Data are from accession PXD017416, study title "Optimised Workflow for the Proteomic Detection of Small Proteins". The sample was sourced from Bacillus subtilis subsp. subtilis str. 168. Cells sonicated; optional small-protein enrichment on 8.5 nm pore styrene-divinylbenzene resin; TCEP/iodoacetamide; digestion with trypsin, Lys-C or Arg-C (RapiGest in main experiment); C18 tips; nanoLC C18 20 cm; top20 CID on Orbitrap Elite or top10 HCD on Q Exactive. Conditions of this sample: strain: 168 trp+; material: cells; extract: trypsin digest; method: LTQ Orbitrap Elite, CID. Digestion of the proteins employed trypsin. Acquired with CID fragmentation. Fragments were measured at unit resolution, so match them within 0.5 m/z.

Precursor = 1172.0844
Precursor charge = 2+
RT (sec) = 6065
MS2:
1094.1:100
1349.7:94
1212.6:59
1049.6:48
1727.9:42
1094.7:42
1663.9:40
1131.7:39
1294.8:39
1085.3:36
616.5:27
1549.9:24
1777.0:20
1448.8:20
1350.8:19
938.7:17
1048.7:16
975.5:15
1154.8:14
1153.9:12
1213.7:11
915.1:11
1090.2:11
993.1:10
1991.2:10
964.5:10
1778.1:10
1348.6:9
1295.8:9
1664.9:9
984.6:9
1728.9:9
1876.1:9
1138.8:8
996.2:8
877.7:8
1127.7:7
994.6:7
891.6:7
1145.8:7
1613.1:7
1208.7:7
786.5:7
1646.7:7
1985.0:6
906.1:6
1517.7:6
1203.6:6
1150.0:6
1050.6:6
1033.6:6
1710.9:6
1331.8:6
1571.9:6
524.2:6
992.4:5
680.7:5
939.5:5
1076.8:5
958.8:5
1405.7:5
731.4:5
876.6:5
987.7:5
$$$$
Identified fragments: y6 at 616.5; y7 at 731.4; y8 at 891.6; y10 at 1049.6; y11 at 1212.6; y12 at 1349.7; y13 at 1448.8; y14 at 1549.9; y15 at 1663.9; y16 at 1777.0; y17 at 1876.1; y17 2+ at 938.7; y18 at 1991.2; y18 2+ at 996.2; y20 2+ at 1094.1; b7 at 680.7; b10 at 994.6; b11 at 1131.7; b12 at 1294.8; b15 at 1613.1; b16 at 1727.9; b19 at 1985.0; b19 2+ at 993.1; y9-NH3 at 975.5; y12-H2O at 1331.8; y20-H2O 2+ at 1085.3; b9-H2O at 877.7; b16-NH3 at 1710.9; b21-H2O 2+ at 1090.2; y10 13C at 1050.6; y11 13C at 1213.7; b12 13C at 1295.8; y12 13C at 1350.8; y15 13C at 1664.9; b16 13C at 1728.9; y16 13C at 1778.1
Best match: GVPVDVINTVHYGTC[+57.0215]N[+0.9840]GAEVLK
Confidence in the match: 0.99
Elemental formula: C102H163N27O34S; Theoretical neutral mass: 2342.1576 Da; Mass error: -1.5 ppm; Protein: Lichenan-specific phosphotransferase enzyme IIB component (licB, P46318); Species: Bacillus subtilis; Order taken from the database: G1-V2, P3-V4, G13-T14, G17-E19, V20-K22